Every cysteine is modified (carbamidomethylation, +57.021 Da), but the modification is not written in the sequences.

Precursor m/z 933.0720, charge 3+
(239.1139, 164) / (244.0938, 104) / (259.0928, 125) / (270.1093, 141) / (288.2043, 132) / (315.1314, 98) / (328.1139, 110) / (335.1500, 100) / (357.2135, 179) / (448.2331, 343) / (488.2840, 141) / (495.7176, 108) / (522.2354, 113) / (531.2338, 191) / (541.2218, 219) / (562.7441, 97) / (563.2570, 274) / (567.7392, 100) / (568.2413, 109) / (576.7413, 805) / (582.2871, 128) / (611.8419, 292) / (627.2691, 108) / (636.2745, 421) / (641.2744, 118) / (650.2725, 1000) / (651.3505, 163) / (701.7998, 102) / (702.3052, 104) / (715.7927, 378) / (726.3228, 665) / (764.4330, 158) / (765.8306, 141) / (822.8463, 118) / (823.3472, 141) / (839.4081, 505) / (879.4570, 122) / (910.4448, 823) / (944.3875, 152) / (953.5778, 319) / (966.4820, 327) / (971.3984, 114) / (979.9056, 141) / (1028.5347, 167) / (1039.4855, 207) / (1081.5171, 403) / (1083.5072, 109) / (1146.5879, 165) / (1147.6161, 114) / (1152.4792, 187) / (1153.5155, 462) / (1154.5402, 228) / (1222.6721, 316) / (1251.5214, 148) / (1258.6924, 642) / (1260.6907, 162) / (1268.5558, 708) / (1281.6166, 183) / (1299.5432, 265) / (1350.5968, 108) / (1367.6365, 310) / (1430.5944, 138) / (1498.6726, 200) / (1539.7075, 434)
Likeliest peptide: HTTLEHSDCAFMVDNEAIYDICR, 99%
Modified residues: only the fixed ones; Chemical formula: C117H177N33O41S3; Monoisotopic mass: 2796.1942 Da; Share of listed intensity explained: 56%; Bonds covered: 15 of 22; Observed mass: 2796.194 Da
Identified fragments: 239.1139 = b2, 244.0938 = internal NE, 315.1314 = internal NEA, 335.1500 = y2, 448.2331 = y3, 541.2218 = b9 2+, 563.2570 = y4, 567.7392 = b10-H2O 2+, 568.2413 = b10-H2O 2+ iso1, 576.7413 = b10 2+, 582.2871 = b5, 641.2744 = b11-H2O 2+, 650.2725 = b11 2+, 715.7927 = b12 2+, 726.3228 = y5, 822.8463 = b14 2+, 823.3472 = b14 2+ iso1, 839.4081 = y6, 910.4448 = y7, 944.3875 = b16 2+, 971.3984 = b17-NH3 2+, 979.9056 = b17 2+, 1039.4855 = y8, 1152.4792 = b10, 1251.5214 = y10-NH3, 1268.5558 = y10, 1299.5432 = b11, 1350.5968 = y11-NH3, 1367.6365 = y11, 1430.5944 = b12, 1498.6726 = y12

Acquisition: Sample from Homo sapiens. Dissociation method: HCD.